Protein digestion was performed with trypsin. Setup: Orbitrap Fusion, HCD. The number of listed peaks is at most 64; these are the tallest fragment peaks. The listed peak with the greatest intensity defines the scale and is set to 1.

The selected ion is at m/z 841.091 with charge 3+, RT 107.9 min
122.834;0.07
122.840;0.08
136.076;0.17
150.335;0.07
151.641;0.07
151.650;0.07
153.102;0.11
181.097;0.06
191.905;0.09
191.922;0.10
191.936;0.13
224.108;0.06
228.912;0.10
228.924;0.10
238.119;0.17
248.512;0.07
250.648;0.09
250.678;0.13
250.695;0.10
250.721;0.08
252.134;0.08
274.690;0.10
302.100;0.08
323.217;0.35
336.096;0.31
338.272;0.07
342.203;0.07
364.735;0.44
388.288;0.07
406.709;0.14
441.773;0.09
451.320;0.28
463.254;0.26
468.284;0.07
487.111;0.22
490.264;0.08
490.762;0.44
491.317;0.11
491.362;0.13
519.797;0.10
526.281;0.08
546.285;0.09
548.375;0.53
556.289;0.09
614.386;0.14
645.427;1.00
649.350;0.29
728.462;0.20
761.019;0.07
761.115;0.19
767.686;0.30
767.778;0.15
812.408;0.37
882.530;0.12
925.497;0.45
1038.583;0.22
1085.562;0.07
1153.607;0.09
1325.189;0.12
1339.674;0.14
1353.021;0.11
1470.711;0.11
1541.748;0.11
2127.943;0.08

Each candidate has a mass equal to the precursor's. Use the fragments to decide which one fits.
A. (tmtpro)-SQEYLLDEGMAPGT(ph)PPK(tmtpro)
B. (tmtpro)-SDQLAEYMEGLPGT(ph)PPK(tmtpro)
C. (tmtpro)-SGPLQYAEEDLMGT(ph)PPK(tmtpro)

Choice A, (tmtpro)-SQEYLLDEGMAPGT(ph)PPK(tmtpro). A count of matched b and y ions gives 15 for A, 7 for B and 5 for C.

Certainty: 0.99
What each peak is: 136.076 immonium Y; 274.690 y2^2; 302.100 internal DEG; 323.217 y3^2; 336.096 internal PGT(ph); 342.203 internal LLD; 364.735 y4-H3PO4^2; 441.773 y6-H3PO4^2; 451.320 y1; 490.762 y6^2; 526.281 y7^2; 548.375 y2; 645.427 y3; 649.350 b3; 728.462 y4-H3PO4; 812.408 b4; 882.530 y6-H3PO4; 925.497 b5; 1038.583 b6; 1153.607 b7; 1339.674 b9; 1470.711 b10; 1541.748 b11